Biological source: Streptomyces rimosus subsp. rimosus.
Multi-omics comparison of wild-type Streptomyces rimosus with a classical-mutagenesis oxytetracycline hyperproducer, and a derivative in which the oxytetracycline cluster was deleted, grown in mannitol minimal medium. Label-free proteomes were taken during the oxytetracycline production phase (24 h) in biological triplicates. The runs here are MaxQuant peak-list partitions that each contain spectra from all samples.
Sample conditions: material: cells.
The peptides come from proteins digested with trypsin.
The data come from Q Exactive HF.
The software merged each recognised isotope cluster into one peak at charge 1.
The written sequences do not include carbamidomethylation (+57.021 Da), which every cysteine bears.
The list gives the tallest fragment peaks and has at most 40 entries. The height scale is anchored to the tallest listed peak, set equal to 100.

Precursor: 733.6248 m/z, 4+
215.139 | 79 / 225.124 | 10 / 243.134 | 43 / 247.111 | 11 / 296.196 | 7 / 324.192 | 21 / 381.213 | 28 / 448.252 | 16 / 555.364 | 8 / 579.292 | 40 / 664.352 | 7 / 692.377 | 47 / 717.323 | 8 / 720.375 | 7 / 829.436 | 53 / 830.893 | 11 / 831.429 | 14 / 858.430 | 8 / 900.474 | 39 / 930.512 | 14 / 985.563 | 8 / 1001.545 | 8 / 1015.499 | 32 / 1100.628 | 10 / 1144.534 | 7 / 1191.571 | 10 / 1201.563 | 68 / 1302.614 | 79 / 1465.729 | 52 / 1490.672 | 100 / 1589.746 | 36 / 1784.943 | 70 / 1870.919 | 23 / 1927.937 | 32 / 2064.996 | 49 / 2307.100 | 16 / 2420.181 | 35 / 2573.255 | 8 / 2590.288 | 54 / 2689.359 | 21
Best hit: ELVGLLNQHGPLAVGMTGEDAHLMTATR (near certain)
Elemental formula: C125H207N37O40S2
Calculated mass: 2930.4742 Da
Bonds covered: 20 of 27
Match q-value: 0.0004
Protein: Acetylglutamate kinase (argB, A0ABY3ZAL0)
Position in protein: 111-138
Organism: Streptomyces rimosus
Precursor neutral mass: 2930.470 Da
Order not fixed by the main ion series: E1-L2, G4-L5, N7-Q8, P11-L12, T25-R28
Explained peaks: y4 448.252, y5 579.292, y6 692.377, y7 829.436, y8 900.474, y9 1015.499, y10 1144.534, y11 1201.563, y12 1302.614, y13 2+ 717.323, y14 1490.672, y15 1589.746, y16 2+ 830.893, y18 1870.919, y19 1927.937, y20 2064.996, y22 2307.100, y23 2420.181, y25 2590.288, y26 2689.359, b2 243.134, y25-NH3 2573.255, b2-H2O 225.124, b3-H2O 324.192, b4-H2O 381.213, a2 215.139